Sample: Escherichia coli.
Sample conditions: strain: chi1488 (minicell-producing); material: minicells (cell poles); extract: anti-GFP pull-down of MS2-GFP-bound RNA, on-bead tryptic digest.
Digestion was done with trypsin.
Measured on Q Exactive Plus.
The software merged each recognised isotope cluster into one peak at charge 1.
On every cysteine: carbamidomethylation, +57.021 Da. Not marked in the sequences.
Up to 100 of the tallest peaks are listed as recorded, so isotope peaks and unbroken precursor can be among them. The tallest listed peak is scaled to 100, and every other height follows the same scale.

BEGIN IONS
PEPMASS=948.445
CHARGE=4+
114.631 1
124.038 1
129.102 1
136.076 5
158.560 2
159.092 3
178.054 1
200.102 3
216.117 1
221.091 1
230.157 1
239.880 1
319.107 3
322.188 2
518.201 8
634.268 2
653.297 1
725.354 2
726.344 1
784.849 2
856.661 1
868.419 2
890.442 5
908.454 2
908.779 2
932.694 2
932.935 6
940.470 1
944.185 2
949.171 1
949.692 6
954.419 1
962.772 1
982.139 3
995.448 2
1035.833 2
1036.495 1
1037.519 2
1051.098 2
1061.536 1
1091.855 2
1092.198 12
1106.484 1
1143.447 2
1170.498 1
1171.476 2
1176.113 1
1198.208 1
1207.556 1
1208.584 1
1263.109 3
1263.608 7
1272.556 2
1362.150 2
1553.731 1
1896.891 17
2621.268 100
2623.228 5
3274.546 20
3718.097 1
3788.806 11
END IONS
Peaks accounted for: {"890.442": "y7", "1037.519": "y8 +F", "725.354": "y11²⁺ +PEW", "2621.268": "y22", "1035.833": "y26³⁺", "1091.855": "y28³⁺ +PA", "200.102": "b2 +AQ", "518.201": "b5 +GNM[Oxidation]", "1170.498": "b11", "1106.484": "b11-CH4SO", "944.185": "parent-NH3⁴⁺", "221.091": "internal YG", "319.107": "internal GNM[Oxidation]", "136.076": "immonium Y", "159.092": "immonium W"}
Best match: AQGNM[Oxidation]PAYGYTPPYTDGAKLTQPEWFGWSQEKR (low, 60%)